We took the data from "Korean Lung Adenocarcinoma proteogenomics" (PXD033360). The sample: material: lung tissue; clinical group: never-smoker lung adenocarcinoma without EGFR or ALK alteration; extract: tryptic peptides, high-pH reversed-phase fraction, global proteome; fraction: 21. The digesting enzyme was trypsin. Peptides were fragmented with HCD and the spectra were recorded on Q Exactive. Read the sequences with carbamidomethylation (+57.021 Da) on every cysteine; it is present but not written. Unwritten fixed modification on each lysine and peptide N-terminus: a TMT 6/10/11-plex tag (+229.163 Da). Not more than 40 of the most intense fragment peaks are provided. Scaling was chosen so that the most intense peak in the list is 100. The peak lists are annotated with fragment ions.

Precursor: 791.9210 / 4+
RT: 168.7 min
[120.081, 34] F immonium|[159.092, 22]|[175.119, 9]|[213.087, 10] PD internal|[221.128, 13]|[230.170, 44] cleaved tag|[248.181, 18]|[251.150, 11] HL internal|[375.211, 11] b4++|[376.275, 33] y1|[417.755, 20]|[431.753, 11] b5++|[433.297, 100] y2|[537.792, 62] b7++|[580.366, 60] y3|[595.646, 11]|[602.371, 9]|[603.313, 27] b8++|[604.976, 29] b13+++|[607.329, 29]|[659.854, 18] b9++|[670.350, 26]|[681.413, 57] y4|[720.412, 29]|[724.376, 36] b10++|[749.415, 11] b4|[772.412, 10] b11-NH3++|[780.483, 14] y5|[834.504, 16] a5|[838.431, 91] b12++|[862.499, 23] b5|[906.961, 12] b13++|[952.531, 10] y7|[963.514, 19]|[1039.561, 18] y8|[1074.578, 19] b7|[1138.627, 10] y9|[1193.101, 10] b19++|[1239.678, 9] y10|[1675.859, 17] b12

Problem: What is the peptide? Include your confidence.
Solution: RFESIPDMLELDHLTVSGDVTFGK
Assignment confidence: confident

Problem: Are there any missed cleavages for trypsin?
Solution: Missed cleavages: 1; C-terminal to R1.

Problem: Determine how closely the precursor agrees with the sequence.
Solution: Theoretical m/z = 791.9230, thus error = -2.5 ppm.

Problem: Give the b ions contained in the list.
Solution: b4, b5, b7, b8, b9, b10, b12, b13 and b19.